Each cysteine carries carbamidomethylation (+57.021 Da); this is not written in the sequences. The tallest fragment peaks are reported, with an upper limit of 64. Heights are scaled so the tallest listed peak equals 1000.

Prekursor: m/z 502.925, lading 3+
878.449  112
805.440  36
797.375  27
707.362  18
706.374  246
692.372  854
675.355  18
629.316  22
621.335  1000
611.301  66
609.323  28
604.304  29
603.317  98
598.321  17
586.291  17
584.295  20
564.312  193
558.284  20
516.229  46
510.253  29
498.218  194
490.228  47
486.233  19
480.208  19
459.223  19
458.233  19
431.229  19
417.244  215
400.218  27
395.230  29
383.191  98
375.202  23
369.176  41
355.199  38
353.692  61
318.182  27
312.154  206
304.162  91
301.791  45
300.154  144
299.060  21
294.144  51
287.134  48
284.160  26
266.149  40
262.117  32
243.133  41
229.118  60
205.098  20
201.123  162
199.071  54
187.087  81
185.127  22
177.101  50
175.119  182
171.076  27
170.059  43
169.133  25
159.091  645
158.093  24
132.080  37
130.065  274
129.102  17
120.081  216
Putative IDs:
#1 ESLADLWAGFLER [99%]
Modified residues: none
Molecular formula: C69H103N17O21
Calculated monoisotopic mass: 1505.7514 Da
Cleavages seen: 8 of 12
Source protein: GRIP domain-containing protein (SMACR_06246, A0A8S8ZCZ8)
Location: 457-469
Organism: Sordaria macrospora
Measured neutral mass: 1505.753 Da
Annotation: y5 (621.335), y6 (692.372), imm W (159.091), imm F (120.081), y3 (417.244), b3-H2O (312.154), b5-H2O (498.218), y4 (564.312), y1 (175.119), internal-SL (201.123), internal-LAD (300.154), y7 (878.449), b4-H2O (383.191), y5-H2O (603.317), y2 (304.162), b6-H2O (611.301), b2-H2O (199.071), internal-GF-CO (177.101), y2-NH3 (287.134), b5 (516.229), internal-LE (243.133), y5-NH3 (604.304), y3-NH3 (400.218), b7-H2O (797.375), internal-GFL (318.182), y1-NH3 (158.093), b6 (629.316), internal-LA (185.127), internal-GF (205.098), internal-ADLW (486.233)
Likely also present: DLFNLVVPVDFTK [z=3] - b2 (229.118), y3 (395.230), b4 (490.228), y4 (510.253), y5 (609.323), y6 (706.374), y7 (805.440)

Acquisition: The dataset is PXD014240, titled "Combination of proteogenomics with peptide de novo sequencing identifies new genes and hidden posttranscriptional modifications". Sampled organism(s): Sordaria macrospora. Experimental condition: strain: R19027 (wild type); genotype: wild type; genome: PRJNA391581; material: mycelium; time: 7 days; medium: BMM liquid medium; method: trypsin digestion, pH 8. The peptides result from digestion with trypsin.